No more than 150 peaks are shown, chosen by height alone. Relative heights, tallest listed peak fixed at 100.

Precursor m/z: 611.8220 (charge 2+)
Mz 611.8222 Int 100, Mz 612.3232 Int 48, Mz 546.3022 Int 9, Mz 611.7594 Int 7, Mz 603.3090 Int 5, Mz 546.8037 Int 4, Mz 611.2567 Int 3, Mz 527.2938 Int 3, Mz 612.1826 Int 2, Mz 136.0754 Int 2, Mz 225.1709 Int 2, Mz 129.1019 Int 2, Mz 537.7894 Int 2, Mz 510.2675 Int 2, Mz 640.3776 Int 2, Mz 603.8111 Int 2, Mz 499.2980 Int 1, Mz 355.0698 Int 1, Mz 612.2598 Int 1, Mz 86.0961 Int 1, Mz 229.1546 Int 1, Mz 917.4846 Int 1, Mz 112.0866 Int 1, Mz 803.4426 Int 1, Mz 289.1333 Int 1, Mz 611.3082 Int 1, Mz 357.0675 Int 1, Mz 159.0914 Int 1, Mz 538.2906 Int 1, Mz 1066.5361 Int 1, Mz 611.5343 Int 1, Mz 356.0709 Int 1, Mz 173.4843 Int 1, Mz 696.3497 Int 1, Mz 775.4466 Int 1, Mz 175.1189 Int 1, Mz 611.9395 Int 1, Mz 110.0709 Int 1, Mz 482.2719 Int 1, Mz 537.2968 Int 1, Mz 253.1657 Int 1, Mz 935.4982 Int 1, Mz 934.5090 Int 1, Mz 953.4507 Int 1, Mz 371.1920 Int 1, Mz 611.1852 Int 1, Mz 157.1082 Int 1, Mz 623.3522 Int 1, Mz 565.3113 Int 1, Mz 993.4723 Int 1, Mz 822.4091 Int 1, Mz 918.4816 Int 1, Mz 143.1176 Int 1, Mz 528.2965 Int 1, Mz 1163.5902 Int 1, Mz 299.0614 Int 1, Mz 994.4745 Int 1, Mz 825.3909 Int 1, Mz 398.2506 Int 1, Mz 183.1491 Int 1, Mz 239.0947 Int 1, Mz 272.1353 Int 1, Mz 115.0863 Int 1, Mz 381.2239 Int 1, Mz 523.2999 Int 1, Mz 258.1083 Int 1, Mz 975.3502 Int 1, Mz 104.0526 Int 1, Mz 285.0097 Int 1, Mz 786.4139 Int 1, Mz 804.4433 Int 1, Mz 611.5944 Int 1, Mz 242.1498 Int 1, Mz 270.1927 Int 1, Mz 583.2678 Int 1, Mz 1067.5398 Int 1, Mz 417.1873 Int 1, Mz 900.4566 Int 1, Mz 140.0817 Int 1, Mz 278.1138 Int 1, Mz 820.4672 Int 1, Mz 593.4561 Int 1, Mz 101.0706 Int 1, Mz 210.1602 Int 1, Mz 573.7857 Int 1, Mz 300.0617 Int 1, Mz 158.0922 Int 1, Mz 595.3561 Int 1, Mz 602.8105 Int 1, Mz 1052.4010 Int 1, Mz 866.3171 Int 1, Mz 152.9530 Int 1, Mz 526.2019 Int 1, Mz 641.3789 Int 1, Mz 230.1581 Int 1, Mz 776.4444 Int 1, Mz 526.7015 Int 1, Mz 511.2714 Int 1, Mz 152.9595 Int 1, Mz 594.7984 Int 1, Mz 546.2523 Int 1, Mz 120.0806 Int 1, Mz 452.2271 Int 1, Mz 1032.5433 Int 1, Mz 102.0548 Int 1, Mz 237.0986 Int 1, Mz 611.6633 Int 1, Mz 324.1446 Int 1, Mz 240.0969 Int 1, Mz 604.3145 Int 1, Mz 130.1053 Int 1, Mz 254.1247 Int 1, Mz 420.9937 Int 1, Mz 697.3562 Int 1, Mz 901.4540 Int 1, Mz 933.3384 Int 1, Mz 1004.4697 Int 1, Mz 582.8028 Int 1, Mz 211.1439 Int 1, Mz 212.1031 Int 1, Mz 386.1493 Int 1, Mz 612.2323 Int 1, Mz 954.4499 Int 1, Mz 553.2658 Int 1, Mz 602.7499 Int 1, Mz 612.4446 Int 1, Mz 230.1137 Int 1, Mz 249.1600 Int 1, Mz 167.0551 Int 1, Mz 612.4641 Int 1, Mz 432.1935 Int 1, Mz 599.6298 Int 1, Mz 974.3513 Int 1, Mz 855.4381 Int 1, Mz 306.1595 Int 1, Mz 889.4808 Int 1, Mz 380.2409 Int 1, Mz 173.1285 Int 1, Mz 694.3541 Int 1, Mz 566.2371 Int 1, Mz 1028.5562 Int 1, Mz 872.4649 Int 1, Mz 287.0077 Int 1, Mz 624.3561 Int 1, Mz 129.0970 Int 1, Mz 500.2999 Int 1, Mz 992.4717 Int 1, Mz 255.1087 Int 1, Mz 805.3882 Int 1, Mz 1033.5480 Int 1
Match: RLQEIYNRM - 0.99
Mods: none
Molecular formula: C52H87N17O15S
Error: +0.5 ppm
Matched intensity: 54%
Bond coverage: 8 of 8
Protein: Rho guanine nucleotide exchange factor 2 (ARHGEF2, Q92974)
Taxon: Homo sapiens
Measured neutral mass: 1221.629 Da
Residues whose order the peaks leave open: none
Interpreted peaks:
* 86.0961 = imm(L/I)
* 101.0706 = imm(Q)
* 102.0548 = imm(E)
* 104.0526 = imm(M)
* 112.0866 = imm(R-NH3)
* 136.0754 = imm(Y)
* 253.1657 = b2-NH3
* 270.1927 = b2
* 289.1333 = y2-NH3
* 306.1595 = y2
* 371.1920 = int LQE
* 380.2409 = b3-H2O
* 381.2239 = b3-NH3
* 398.2506 = b3
* 499.2980 = a4
* 500.2999 = a4 iso1
* 510.2675 = b4-NH3
* 511.2714 = b4-NH3 iso1
* 527.2938 = b4
* 528.2965 = b4 iso1
* 537.2968 = b8++
* 566.2371 = y4-NH3
* 583.2678 = y4
* 602.8105 = p-H2O++
* 603.3090 = p-NH3++
* 603.8111 = p-NH3++ iso1
* 604.3145 = p-NH3++ iso2
* 611.8222 = p++
* 623.3522 = b5-NH3
* 624.3561 = b5-NH3 iso1
* 640.3776 = b5
* 641.3789 = b5 iso1
* 696.3497 = y5
* 697.3562 = y5 iso1
* 775.4466 = a6
* 776.4444 = a6 iso1
* 786.4139 = b6-NH3
* 803.4426 = b6
* 804.4433 = b6 iso1
* 825.3909 = y6
* 900.4566 = b7-NH3
* 901.4540 = b7-NH3 iso1
* 917.4846 = b7
* 918.4816 = b7 iso1
* 953.4507 = y7
* 954.4499 = y7 iso1
* 1066.5361 = y8
* 1067.5398 = y8 iso1

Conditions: Sample from Homo sapiens. Conditions of this sample: run type: fraction series; strain: SK-N-MC expressing HLA-A*02:01; material: cells; health: Ewing sarcoma; treatment: interferon gamma; dose: 100 IU/mL; time: 24 h; extract: HLA class I peptides (bb7.2 immunoprecipitation); fraction: 7. Proteolytic digestion was not part of the sample preparation. The instrument in this experiment was Orbitrap Fusion; ions were fragmented by HCD.